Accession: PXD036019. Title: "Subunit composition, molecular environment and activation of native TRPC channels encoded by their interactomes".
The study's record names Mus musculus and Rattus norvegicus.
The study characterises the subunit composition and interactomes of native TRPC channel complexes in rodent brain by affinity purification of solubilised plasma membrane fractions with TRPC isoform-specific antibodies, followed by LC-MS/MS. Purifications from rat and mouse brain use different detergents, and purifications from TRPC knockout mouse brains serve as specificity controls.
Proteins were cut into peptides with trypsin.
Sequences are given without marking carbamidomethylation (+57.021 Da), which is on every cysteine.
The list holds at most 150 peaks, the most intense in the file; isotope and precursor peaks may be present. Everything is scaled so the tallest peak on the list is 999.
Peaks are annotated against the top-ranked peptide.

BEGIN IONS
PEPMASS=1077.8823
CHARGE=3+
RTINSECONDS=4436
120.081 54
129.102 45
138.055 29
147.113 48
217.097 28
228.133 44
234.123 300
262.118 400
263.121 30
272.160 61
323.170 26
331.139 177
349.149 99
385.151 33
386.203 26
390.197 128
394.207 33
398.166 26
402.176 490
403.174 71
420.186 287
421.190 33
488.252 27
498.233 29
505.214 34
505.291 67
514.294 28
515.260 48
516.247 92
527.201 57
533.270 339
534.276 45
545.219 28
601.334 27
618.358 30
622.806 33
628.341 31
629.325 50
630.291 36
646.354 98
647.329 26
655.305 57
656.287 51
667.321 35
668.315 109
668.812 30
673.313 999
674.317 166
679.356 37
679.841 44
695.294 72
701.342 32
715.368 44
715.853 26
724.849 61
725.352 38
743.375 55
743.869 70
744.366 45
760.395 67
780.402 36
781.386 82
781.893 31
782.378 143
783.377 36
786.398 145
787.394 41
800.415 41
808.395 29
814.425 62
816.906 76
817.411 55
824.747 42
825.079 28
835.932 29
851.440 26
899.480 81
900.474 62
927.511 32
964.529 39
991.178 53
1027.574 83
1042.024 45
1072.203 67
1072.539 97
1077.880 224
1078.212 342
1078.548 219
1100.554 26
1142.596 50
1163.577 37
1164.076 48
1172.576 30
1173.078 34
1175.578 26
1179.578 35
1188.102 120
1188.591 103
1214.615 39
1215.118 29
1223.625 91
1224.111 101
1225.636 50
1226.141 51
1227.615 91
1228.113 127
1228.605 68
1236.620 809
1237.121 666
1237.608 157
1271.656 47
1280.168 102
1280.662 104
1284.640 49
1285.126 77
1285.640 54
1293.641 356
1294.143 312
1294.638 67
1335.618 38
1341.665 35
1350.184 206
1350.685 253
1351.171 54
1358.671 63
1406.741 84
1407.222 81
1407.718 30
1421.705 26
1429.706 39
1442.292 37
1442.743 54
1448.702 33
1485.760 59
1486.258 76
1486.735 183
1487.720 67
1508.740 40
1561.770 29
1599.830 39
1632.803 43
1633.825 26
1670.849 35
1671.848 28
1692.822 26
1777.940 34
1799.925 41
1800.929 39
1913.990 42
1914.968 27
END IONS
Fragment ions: no ion series assigned
Best match: none found
Observed mass: 3230.625 Da